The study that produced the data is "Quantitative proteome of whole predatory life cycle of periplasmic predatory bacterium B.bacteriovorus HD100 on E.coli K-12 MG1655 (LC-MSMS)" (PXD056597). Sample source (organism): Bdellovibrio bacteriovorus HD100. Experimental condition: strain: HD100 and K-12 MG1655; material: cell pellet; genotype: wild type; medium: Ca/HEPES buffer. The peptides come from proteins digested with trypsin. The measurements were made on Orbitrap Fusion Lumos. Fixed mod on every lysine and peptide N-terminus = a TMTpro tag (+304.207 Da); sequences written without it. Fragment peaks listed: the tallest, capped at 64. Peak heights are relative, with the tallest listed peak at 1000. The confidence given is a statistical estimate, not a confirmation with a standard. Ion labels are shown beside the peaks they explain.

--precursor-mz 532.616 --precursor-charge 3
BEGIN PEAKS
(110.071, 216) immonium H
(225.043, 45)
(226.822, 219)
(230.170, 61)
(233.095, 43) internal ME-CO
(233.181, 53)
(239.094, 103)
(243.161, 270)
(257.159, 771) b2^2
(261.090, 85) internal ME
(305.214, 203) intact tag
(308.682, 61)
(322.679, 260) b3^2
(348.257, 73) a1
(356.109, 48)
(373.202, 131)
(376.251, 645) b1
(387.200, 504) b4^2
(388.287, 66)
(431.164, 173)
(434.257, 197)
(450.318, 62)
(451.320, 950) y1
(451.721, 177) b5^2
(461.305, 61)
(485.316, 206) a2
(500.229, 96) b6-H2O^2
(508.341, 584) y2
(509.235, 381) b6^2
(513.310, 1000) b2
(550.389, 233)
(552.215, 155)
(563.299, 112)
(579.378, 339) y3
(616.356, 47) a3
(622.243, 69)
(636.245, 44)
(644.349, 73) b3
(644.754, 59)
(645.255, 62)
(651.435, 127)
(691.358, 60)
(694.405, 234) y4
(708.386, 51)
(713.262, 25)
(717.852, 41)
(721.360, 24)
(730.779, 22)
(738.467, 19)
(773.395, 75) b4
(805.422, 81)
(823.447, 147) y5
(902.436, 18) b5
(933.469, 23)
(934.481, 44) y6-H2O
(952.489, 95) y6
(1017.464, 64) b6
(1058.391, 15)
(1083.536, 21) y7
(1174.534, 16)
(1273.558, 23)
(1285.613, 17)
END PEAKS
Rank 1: AHMEEDAGK
ID confidence: 0.99
Monoisotopic mass: 1594.8270 Da
Matched intensity: 72%
Cleavages seen: 8 of 8
Source protein: Aspartyl/glutamyl-tRNA(Asn/Gln) amidotransferase subunit B (gatB, P61341)
Observed mass: 1594.826 Da